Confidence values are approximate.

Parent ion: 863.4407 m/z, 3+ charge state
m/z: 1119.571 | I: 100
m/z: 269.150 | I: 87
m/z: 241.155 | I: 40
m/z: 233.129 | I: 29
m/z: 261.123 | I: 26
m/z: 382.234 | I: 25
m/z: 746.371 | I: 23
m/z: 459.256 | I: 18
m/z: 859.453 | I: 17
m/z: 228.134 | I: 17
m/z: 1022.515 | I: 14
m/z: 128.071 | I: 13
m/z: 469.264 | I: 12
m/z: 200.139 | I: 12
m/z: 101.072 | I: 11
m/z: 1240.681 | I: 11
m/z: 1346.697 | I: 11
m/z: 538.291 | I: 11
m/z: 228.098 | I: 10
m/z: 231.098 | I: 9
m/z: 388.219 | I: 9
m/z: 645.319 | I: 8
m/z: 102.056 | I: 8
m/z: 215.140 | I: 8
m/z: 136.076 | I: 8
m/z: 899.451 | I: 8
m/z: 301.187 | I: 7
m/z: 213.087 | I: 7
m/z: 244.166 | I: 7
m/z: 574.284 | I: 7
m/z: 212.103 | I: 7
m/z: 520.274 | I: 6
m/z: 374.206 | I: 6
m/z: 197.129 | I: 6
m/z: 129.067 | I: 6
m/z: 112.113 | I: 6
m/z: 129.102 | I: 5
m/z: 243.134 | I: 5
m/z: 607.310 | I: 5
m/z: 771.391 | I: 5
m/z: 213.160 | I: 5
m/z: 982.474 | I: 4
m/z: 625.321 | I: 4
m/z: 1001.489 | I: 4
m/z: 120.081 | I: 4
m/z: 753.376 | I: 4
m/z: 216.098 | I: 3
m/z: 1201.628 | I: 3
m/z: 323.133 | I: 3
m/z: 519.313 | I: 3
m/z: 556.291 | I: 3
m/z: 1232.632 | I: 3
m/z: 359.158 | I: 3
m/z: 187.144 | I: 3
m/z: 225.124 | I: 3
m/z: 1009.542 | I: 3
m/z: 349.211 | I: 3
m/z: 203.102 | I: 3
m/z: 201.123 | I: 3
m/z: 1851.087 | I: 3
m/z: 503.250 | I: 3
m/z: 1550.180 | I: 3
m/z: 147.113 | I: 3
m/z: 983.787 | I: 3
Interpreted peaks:
| m/z | ion |
|---|---|
| 147.113 | y1 +K |
| 244.166 | y2 +P |
| 301.187 | y3 +G |
| 388.219 | y4 +S |
| 459.256 | y5 +A |
| 574.284 | y6 +D |
| 645.319 | y7 +A |
| 746.371 | y8 +T |
| 859.453 | y9 +I |
| 1022.515 | y10 +Y |
| 1119.571 | y11 +P |
| 1346.697 | y13 +NL |
| 269.150 | b2 +[Delta:H(2)C(2)]-IE |
| 382.234 | b3 +L |
| 469.264 | b4 +S |
| 771.391 | b7 +SSQ |
| 899.451 | b8 +Q |
| 129.102 | y1-H2O |
| 503.250 | y10-NH3²⁺ |
| 538.291 | b5-H2O |
| 625.321 | b6-H2O |
| 753.376 | b7-H2O |
| 982.474 | b9-H2O |
| 112.113 | a1 |
| 241.155 | a2 |
| 187.144 | internal-IT-CO |
| 197.129 | internal-IT-H2O |
| 200.139 | internal-IN-CO |
| 201.123 | internal-LS |
| 203.102 | internal-TE-CO |
| 213.087 | internal-TE-H2O |
| 215.140 | internal-IT |
| 216.098 | internal-SQ |
| 225.124 | internal-EL-H2O |
| 228.134 | internal-IN |
| 231.098 | internal-TE |
| 233.129 | internal-PY-CO |
| 243.134 | internal-EL |
| 261.123 | internal-PY |
| 359.158 | internal-QTE |
| 374.206 | internal-LPY |
| 101.072 | immonium Q |
| 102.056 | immonium E |
| 136.076 | immonium Y |
Call: [Delta:H(2)C(2)]-IELSSSQQTEINLPYITADASGPK
How sure: 85%
Calculated monoisotopic mass: 2587.3017 Da
Mass error: -0.6 ppm
Protein: Chaperone protein DnaK (dnaK, Q0K757)
Position in protein: 272-295
Protein's organism: Cupriavidus necator
Observed mass: 2587.300 Da
Order taken from the database: I1-E2, S5-Q7, T9-I11, N12-L13

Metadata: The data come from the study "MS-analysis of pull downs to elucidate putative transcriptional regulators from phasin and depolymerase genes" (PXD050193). Origin (species): Cupriavidus necator H16. Sample details: strain: Re2058/pCB113 (derived from H16); material: promoter pull-down eluate from crude protein extract; medium: mineral salts medium with canola oil and urea; treatment: promoter DNA pull-down. Digestion enzyme: trypsin. Note that the instrument was Q Exactive HF. Fragment m/z values are singly charged equivalents where a charge could be assigned, and as recorded otherwise.